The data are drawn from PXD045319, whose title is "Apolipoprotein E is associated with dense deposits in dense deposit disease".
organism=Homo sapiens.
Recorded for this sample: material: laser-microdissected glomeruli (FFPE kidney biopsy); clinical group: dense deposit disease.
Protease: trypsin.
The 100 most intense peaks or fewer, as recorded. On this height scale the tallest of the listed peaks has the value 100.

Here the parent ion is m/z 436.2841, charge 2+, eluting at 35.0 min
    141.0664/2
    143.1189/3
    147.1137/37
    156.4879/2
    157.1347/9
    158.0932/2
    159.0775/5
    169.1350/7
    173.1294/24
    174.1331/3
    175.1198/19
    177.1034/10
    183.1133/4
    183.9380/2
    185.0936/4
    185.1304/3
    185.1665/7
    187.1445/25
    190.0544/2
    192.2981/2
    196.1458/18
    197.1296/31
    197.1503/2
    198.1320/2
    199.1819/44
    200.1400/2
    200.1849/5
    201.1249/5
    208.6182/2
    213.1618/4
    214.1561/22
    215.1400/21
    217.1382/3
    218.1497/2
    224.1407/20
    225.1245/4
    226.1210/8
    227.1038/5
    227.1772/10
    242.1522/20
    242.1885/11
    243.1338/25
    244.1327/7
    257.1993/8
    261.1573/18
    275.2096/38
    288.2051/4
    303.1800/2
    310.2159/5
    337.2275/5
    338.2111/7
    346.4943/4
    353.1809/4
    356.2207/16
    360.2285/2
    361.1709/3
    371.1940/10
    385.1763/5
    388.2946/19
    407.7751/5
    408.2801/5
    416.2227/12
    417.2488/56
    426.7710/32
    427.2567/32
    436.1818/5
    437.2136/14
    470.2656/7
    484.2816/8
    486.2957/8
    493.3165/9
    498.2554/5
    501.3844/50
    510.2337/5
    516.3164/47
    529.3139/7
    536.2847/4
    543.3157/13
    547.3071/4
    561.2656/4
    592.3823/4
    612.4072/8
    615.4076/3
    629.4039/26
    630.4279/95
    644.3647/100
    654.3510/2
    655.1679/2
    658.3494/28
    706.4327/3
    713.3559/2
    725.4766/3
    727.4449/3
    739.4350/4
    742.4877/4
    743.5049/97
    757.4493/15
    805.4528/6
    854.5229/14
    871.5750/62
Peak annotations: 147.1137: y1 +K, 275.2096: y2 +K, 388.2946: y3 +I, 501.3844: y4 +L, 630.4279: y5 +E, 743.5049: y6 +L, 242.1522: b2 +[Carbamidomethyl]-AL, 371.1940: b3 +E, 484.2816: b4 +L, 257.1993: y2-H2O, 612.4072: y5-H2O, 224.1407: b2-H2O, 353.1809: b3-H2O, 214.1561: a2, 338.2111: internal LEL-H2O, 356.2207: internal LEL
Rank 1: [Carbamidomethyl]-ALELIKK
Match confidence: probable, 90%
PTMs: carbamidomethylation on the N-terminus | Elemental formula: C40H74N10O11 | Precursor error: -0.2 ppm